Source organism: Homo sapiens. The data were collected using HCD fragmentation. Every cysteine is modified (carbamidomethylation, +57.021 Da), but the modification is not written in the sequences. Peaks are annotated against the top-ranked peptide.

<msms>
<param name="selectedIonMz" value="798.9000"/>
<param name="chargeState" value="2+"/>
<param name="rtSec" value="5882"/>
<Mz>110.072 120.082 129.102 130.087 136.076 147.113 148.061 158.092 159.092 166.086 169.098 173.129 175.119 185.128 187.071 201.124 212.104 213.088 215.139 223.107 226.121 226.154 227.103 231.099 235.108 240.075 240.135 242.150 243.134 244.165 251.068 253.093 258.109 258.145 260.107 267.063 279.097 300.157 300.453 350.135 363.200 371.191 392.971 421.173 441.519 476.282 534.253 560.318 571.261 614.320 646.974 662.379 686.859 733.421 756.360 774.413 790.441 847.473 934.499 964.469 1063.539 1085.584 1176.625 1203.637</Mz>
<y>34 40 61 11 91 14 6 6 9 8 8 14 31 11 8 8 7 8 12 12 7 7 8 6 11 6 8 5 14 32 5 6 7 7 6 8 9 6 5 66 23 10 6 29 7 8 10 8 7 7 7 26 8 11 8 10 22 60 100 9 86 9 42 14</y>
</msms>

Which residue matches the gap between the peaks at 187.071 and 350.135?
Observed 163.064, residue mass 163.063, matched to tyrosine (Y).

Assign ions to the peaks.
175.119: y1 +R; 363.200: y3 +ST; 476.282: y4 +I; 662.379: y6 +SV; 733.421: y7 +A; 790.441: y8 +G; 847.473: y9 +G; 934.499: y10 +S; 1063.539: y11 +E; 1176.625: y12 +L; 187.071: b2 +AD; 350.135: b3 +Y; 421.173: b4 +A; 534.253: b5 +L; 158.092: y1-NH3; 173.129: int. IS-CO; 185.128: int. AL; 201.124: int. IS; 215.139: int. LE-CO; 235.108: int. YA; 240.135: int. ASV-H2O; 243.134: int. LE; 258.145: int. ASV; 279.097: int. DY; 136.076: immonium Y

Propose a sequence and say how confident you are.
ADYALESGGASVISTR
Confidence in the match: 99%

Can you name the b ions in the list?
b2, b3, b4 and b5.